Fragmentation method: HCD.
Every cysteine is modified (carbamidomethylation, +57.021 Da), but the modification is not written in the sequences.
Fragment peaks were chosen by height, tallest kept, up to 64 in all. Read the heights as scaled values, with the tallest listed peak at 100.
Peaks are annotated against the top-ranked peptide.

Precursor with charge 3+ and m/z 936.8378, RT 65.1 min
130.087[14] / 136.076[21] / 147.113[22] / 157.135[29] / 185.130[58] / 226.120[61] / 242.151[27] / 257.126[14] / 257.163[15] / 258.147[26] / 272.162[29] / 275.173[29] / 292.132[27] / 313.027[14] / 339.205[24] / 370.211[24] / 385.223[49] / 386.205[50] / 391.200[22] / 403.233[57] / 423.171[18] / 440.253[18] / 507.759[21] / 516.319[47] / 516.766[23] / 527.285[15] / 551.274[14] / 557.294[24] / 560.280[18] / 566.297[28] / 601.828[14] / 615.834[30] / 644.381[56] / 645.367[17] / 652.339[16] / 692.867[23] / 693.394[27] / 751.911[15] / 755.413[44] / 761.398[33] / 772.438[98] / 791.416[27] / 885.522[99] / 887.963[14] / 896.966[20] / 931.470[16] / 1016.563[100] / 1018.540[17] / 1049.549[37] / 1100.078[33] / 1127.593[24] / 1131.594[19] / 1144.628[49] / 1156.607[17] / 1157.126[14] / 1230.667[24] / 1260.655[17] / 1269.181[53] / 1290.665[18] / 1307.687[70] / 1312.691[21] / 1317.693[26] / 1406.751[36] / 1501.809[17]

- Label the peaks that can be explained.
  * 130.09 = y1-NH3
* 136.08 = immonium Y
* 147.11 = y1
* 157.14 = a2
* 185.13 = b2
* 226.12 = int PQ
* 242.15 = int QL
* 257.13 = int QQ
* 257.16 = y2-H2O
* 258.15 = y2-NH3
* 272.16 = b3
* 275.17 = y2
* 292.13 = int YQ
* 339.21 = int PQL
* 370.21 = int IQQ
* 385.22 = y3-H2O
* 386.21 = y3-NH3
* 391.20 = int VYQ
* 403.23 = y3
* 423.17 = int YQM
* 440.25 = int PQLT
* 516.32 = y4
* 644.38 = y5
* 652.34 = b12(2+)
* 692.87 = b13-H2O(2+)
* 693.39 = b7-H2O
* 755.41 = y6-NH3
* 772.44 = y6
* 885.52 = y7
* 887.96 = b16-H2O(2+)
* 896.97 = b16(2+)
* 1016.56 = y8
* 1049.55 = y17(2+)
* 1100.08 = y18(2+)
* 1127.59 = y9-NH3
* 1144.63 = y9
* 1156.61 = y19(2+)
* 1260.66 = y21-NH3(2+)
* 1269.18 = y21(2+)
* 1290.67 = y10-NH3
* 1307.69 = y10
* 1312.69 = y22(2+)
* 1406.75 = y11
* 1501.81 = b14

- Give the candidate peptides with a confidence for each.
  LASPQLTPEHQTVVYQMIQQIQQK
Conf.: very high

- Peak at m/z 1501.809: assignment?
  m/z 1501.809 is identified as b14, representing the first 14 residues (LASPQLTPEHQTVV), charge 1+.

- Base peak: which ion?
  Peak m/z 1016.563 -> y8: the last 8 residues (MIQQIQQK), charge 1+.

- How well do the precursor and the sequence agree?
  The m/z calculates to 936.8286, so the error is +9.8 ppm.